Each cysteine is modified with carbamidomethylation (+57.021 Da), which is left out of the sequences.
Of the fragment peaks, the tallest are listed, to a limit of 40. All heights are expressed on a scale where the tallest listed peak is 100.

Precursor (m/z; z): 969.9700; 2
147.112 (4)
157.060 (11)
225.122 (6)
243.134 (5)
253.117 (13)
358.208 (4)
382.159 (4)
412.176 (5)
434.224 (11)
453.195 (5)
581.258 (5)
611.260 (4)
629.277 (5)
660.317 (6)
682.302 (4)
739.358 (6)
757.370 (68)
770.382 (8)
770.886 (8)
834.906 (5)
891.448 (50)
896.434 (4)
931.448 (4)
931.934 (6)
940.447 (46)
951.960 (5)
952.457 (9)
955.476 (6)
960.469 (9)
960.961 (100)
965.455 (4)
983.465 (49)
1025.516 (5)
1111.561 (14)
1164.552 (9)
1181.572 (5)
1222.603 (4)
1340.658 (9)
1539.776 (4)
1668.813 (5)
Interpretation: (ac)-DIEAQTQKPEPPESAEK - 99%
Modifications: acetylation on the N-terminus; Theoretical neutral mass: 1937.9218 Da; Precursor mass error: +1.9 ppm; Intensity explained: 75%; Bond coverage: 10 of 16; Protein match: Phostensin (PPP1R18, Q6NYC8); Species: Homo sapiens; Stretches of unproven order: A4-Q5, T6-Q7, P9-E10, P12-E13, S14-E16
Fragment annotation:
- 147.112: y1
- 243.134: a2
- 253.117: b2-18
- 358.208: internal-TQK
- 382.159: b3-18
- 434.224: y4
- 453.195: b4-18
- 581.258: b5-18
- 660.317: y6
- 682.302: b6-18
- 739.358: y7-18
- 757.370: y7
- 770.382: y14^2
- 770.886: y14^2 13C
- 834.906: y15^2
- 891.448: y16^2
- 960.961: parent-18^2
- 965.455: y9-18
- 983.465: y9
- 1111.561: y10
- 1164.552: b10-18
- 1222.603: y11-17
- 1340.658: y12
- 1668.813: y15

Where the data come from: The sample material stems from Homo sapiens. The protease used was trypsin. For these spectra the fragmentation method was HCD.